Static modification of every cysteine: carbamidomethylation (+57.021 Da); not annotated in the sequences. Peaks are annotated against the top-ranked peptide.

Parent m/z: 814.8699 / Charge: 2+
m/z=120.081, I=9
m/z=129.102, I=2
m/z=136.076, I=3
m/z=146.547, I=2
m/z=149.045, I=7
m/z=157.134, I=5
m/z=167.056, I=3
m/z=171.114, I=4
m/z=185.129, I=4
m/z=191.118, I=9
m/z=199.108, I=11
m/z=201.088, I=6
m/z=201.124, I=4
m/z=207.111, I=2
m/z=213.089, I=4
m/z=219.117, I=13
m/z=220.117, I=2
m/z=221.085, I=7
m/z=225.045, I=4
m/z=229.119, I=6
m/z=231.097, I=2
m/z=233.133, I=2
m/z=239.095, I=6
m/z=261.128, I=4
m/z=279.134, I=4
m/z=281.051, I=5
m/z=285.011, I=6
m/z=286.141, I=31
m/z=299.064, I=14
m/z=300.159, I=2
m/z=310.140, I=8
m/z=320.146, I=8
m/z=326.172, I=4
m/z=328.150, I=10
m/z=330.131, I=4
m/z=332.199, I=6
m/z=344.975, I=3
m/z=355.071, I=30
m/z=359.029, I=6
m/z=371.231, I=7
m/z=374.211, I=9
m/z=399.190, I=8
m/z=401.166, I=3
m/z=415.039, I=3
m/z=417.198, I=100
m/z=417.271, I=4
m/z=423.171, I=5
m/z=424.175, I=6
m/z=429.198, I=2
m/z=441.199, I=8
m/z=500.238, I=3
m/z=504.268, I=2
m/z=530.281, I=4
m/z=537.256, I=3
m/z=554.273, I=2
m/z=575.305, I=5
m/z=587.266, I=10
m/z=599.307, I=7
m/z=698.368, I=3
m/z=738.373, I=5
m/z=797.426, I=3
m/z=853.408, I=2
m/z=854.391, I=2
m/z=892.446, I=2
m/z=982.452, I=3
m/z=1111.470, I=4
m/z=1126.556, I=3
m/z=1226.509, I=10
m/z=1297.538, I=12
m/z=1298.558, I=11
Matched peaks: 120.081 F immonium, 129.102 y1-H2O, 136.076 Y immonium, 191.118 a2, 219.117 b2, 332.199 b3, 371.231 y3-H2O, 504.268 y4, 575.305 y5, 738.373 y6, 853.408 y7, 982.452 y8, 1111.470 y9, 1226.509 y10, 1297.538 y11
Match: FAIADEEDYADELK (prob. 0.99)
Elemental formula: C72H105N15O28 | Calculated mass: 1627.7253 Da | Precursor mass error: -0.1 ppm | Bond coverage: 9 of 13 | Protein: Protein disulfide-isomerase A4 (pdia4, Q1ECX9) | Organism: Danio rerio | Cleavage: one end was not made by the enzyme | Residues whose order the peaks leave open: F1-A2, D11-K14

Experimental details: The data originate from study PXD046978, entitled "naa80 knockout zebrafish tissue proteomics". Derived from Danio rerio. The sample was digested using trypsin. Instrument: Orbitrap Exploris 480 (fragmentation by HCD).